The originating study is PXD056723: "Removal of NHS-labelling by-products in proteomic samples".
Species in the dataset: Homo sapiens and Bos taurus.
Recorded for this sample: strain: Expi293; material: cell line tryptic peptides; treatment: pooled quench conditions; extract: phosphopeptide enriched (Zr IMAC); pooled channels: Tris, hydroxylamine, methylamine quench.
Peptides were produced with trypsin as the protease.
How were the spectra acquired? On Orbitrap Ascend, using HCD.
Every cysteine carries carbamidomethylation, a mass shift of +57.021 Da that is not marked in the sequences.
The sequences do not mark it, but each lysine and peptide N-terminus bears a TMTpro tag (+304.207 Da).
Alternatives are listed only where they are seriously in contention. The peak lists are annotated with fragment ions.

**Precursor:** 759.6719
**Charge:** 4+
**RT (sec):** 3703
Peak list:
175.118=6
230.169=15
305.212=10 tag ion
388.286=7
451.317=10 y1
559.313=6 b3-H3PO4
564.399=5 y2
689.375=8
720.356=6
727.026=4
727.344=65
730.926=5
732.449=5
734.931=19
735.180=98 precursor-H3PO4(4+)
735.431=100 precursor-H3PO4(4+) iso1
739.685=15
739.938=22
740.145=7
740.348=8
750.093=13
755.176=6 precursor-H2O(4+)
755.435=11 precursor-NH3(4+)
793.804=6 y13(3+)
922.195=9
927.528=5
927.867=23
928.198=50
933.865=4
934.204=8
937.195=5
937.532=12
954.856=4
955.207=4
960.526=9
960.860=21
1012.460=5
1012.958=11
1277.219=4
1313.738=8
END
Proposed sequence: ANS[Phospho]GQAHKDEALKELK
ID confidence: 60%
Precursor neutral mass: 3034.658 Da